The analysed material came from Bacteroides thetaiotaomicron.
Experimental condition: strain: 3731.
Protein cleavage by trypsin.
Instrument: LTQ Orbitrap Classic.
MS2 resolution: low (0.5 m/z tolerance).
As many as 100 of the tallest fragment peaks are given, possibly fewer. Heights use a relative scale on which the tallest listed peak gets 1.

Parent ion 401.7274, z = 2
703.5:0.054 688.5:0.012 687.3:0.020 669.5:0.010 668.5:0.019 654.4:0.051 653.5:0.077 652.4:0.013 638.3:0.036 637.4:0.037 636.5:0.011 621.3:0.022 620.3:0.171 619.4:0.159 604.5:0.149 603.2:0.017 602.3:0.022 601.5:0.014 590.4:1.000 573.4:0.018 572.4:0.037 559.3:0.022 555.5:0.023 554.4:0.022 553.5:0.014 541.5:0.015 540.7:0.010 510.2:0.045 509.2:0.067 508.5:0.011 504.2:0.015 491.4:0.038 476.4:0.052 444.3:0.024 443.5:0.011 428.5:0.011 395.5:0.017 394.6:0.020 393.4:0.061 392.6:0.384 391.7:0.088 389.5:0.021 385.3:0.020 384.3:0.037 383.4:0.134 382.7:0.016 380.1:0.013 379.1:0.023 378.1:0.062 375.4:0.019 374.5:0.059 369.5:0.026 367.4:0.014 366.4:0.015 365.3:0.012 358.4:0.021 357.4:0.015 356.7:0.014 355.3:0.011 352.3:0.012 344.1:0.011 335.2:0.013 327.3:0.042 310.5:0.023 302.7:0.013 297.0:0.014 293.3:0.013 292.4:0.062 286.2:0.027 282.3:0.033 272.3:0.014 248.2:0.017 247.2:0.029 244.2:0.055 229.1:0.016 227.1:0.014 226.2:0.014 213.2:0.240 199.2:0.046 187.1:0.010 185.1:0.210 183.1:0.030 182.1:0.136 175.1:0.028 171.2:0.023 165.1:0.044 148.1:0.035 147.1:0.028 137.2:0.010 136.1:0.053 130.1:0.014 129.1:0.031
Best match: VINTMPK
Conf.: 99%
Matched intensity: 45% | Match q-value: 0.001 | Residues whose order the peaks leave open: T4-M5
Peak labels: 129.1 [y1-H2O+]; 147.1 [y1+]; 185.1 [a2+]; 213.2 [b2+]; 244.2 [y2+]; 327.3 [b3+]; 392.6 [prec-H2O++]; 476.4 [y4+]; 572.4 [y5-H2O+]; 590.4 [y5+]; 703.5 [y6+]